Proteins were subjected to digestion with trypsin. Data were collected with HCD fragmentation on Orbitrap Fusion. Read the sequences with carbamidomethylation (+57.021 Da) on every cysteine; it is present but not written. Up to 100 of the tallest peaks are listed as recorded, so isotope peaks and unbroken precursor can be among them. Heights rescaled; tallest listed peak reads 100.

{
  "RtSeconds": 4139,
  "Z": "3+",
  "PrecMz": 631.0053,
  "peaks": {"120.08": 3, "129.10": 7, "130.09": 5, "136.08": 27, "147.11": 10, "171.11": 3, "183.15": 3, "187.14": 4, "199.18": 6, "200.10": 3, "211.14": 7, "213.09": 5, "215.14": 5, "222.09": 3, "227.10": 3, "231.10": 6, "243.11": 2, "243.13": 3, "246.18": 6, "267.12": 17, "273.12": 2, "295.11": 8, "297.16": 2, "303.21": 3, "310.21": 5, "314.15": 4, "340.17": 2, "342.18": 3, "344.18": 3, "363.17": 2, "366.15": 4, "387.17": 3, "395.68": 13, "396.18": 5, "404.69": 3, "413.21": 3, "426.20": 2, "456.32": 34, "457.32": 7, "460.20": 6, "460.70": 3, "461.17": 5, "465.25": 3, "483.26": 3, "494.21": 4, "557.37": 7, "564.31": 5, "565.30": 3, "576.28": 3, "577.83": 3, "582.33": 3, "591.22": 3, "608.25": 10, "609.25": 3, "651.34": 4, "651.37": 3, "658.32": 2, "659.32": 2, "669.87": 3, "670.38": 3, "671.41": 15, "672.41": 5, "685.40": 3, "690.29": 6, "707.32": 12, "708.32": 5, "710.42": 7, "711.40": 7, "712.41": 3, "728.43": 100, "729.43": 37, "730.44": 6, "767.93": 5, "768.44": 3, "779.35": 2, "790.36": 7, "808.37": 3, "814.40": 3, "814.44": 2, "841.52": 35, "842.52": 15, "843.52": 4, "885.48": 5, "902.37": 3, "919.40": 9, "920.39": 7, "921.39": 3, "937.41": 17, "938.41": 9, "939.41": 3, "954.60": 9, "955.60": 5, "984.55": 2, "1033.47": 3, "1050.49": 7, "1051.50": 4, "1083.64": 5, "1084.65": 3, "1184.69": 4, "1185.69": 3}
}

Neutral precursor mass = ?
Take the m/z, subtract 1.00728, multiply what remains by 3, and you get 1889.994 Da.

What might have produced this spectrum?
1. MYAQNVTELIGNTPLVK (99%)

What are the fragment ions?
- y7, 728.43
- y7 13C, 729.43
- y8, 841.52
- y4, 456.32
- Y immonium, 136.08
- a2, 267.12
- b8, 937.41
- y8 13C, 842.52
- y6, 671.41
- b6, 707.32
- b5, 608.25
- y1, 147.11
- y9, 954.60
- b8-18, 919.40
- b8 13C, 938.41
- b2, 295.11
- y1-18, 129.10
- b7-18, 790.36
- internal PL, 211.14
- y4 13C, 457.32
- y7-18, 710.42
- b9, 1050.49
- b8-17, 920.39
- y7-17, 711.40
- y5, 557.37
- internal TE, 231.10
- y2, 246.18
- y7 13C2, 730.44
- b6-17, 690.29
- internal TE-18, 213.09
- y10, 1083.64
- y1-17, 130.09
- internal PLV, 310.21
- y6 13C, 672.41
- b6 13C, 708.32
- y9 13C, 955.60
- internal EL-28, 215.14
- b4, 494.21
- y11, 1184.69
- b9 13C, 1051.50
- b3, 366.15
- internal AQN, 314.15
- y8 13C2, 843.52
- b9-17, 1033.47
- b7, 808.37
- internal AQNV, 413.21
- b5-17, 591.22
- internal TEL, 344.18
- b8-17 13C, 921.39
- internal IG, 171.11
- y11 13C, 1185.69
- y10 13C, 1084.65
- b8 13C2, 939.41
- internal QNV, 342.18
- internal PL-28, 183.15
- internal EL, 243.13
- internal AQ, 200.10
- b5 13C, 609.25
- y7-17 13C, 712.41
- internal GNT, 273.12
- internal QN, 243.11
- internal YAQ, 363.17